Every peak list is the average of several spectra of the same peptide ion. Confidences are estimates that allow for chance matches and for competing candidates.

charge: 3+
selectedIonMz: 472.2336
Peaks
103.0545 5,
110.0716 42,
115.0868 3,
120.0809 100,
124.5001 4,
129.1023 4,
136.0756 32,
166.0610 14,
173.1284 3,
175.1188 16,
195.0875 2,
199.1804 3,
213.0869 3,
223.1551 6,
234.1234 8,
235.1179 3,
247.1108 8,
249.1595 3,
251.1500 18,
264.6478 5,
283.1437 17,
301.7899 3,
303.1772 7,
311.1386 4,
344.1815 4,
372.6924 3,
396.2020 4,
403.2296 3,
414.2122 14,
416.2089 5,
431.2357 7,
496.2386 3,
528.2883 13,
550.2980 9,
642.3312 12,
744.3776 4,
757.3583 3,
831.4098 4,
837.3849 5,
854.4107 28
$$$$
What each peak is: 110.07: H immonium, 120.08: F immonium, 136.08: Y immonium, 175.12: y1, 213.09: int(PD), 223.16: int(IH-CO), 235.12: int(HP), 251.15: int(IH), 264.65: y4++, 283.14: a2, 303.18: y2, 311.14: b2, 414.21: y3-NH3, 431.24: y3, 496.24: y8++, 528.29: y4, 642.33: y5, 757.36: y6, 837.38: y7-NH3, 854.41: y7
Possible sequences:
* FYIHPDNPQQR (prob. 99%)
Mods: none
Formula: C64H91N19O18
Order taken from the database: F1-Y2

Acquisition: The sample under study is from Escherichia coli. These are HCD spectra.